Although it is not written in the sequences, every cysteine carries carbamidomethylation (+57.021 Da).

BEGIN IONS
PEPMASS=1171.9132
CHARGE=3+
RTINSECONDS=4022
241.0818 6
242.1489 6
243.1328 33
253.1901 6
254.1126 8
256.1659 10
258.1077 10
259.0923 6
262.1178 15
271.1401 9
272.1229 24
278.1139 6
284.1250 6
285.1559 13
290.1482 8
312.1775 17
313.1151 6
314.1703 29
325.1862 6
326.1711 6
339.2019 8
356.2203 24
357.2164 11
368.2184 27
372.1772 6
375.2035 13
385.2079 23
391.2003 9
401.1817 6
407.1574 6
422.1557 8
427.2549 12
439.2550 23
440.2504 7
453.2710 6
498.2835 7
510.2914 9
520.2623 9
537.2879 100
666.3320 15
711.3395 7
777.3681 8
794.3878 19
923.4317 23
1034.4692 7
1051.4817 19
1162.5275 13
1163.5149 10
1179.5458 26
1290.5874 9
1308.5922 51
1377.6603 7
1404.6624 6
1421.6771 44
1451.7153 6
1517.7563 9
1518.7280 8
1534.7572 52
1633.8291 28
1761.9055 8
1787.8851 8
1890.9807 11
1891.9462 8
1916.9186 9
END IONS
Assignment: NILEAAFNTNYEEIEKVLLEQQEQEPQHR at M+1 (confidence 60%) / N(+0.98)ILEAAFNTNYEEIEKVLLEQQEQEPQHR (confidence 15%) / NILEAAFN(+0.98)TNYEEIEKVLLEQQEQEPQHR (confidence 5%)
Fragment assignments under the best match: 241.0818 (int. EE-H2O) | 243.1328 (int. LE) | 254.1126 (int. EAA-H2O) | 258.1077 (int. EQ) | 259.0923 (int. EE) | 262.1178 (int. FN) | 272.1229 (int. EAA) | 278.1139 (int. NY) | 290.1482 (int. AAF) | 312.1775 (y2) | 314.1703 (int. LEA) | 356.2203 (int. ILE) | 372.1772 (int. EEI) | 385.2079 (int. LEAA) | 407.1574 (int. NYE) | 422.1557 (int. YEE) | 427.2549 (int. ILEA) | 520.2623 (y4-NH3) | 537.2879 (y4) | 666.3320 (y5) | 711.3395 (y11^2) | 777.3681 (y6-NH3) | 794.3878 (y6) | 923.4317 (y7) | 1034.4692 (y8-NH3) | 1051.4817 (y8) | 1162.5275 (y9-NH3) | 1179.5458 (y9) | 1290.5874 (y10-H2O) | 1308.5922 (y10) | 1377.6603 (y22^2) | 1404.6624 (y11-NH3) | 1421.6771 (y11) | 1534.7572 (y12) | 1633.8291 (y13) | 1761.9055 (y14) | 1890.9807 (y15)

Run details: The proteins underwent trypsin digestion. The spectra were recorded with HCD fragmentation.